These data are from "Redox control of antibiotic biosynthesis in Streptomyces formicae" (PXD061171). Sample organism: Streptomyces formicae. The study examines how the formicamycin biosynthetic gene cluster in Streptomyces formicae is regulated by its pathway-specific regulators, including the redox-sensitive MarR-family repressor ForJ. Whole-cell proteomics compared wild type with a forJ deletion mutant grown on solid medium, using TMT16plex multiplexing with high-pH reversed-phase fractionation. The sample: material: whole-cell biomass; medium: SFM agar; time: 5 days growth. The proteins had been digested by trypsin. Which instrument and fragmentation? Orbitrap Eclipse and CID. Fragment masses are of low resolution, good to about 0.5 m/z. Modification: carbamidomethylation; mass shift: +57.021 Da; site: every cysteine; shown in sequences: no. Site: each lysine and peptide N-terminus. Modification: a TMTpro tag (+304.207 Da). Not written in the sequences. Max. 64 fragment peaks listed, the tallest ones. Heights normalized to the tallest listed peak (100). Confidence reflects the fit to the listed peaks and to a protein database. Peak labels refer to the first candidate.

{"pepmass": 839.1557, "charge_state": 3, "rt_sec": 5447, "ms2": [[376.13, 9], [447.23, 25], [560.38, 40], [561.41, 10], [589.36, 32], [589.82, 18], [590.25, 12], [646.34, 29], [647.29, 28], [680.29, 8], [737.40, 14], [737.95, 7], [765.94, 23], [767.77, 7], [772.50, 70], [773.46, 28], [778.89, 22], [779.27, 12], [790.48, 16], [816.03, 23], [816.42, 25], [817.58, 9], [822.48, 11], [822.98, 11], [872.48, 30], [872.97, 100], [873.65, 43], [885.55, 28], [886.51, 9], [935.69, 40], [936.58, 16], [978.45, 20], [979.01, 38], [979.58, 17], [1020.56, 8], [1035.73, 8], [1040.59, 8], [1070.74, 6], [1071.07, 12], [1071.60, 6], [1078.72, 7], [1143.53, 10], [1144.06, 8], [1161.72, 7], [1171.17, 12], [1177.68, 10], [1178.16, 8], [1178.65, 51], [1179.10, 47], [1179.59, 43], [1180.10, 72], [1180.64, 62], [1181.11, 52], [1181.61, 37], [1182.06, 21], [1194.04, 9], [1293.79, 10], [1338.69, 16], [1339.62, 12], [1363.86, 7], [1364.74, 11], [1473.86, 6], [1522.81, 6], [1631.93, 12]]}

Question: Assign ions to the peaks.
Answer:
646.34: y5
1078.72: y6
1177.68: y7
589.36: y7++
1363.86: y9
767.77: y11++
816.42: y12++
872.97: y13++
979.01: y15++
1071.07: y17++
376.13: b1
447.23: b2
560.38: b3
772.50: b5
885.55: b6
1338.69: b11
935.69: b13++
1171.17: b17++
561.41: b3 13C
773.46: b5 13C
886.51: b6 13C
1339.62: b11 13C

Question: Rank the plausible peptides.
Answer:
1. AALPDLPGLADVKPWTSR (0.99)

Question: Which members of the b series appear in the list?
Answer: b1, b2, b3, b5, b6, b11, b13 and b17.

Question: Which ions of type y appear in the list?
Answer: y5, y6, y7, y9, y11, y12, y13, y15 and y17.